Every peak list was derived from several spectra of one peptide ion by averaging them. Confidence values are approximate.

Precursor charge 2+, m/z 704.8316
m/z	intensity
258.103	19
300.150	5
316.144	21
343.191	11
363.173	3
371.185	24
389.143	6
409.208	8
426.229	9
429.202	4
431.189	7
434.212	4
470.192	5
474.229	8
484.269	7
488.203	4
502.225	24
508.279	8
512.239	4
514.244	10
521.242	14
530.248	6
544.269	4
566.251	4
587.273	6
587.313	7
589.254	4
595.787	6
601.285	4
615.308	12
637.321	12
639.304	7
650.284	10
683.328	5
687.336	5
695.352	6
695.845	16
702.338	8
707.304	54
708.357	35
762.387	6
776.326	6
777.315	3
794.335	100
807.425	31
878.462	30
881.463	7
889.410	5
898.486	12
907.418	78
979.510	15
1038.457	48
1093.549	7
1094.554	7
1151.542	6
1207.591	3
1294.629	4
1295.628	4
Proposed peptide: ADALMLSGESAMGR
Conf.: near certain
Mods: none; Chemical formula: C56H97N17O21S2; Intensity explained: 58%; Bonds covered: 9 of 13
Fragment matches: 258.103 is b3, 300.150 is internal DAL, 343.191 is a4, 363.173 is y3, 371.185 is b4, 431.189 is internal DALM, 434.212 is y4, 474.229 is a5, 502.225 is b5, 521.242 is y5, 587.313 is a6, 615.308 is b6, 650.284 is y6, 702.338 is b7, 707.304 is y7, 776.326 is y8-H2O, 777.315 is y8-NH3, 794.335 is y8, 889.410 is y9-H2O, 907.418 is y9, 1038.457 is y10, 1151.542 is y11

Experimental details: Species of origin: Zea mays. Method used for fragmentation: CID.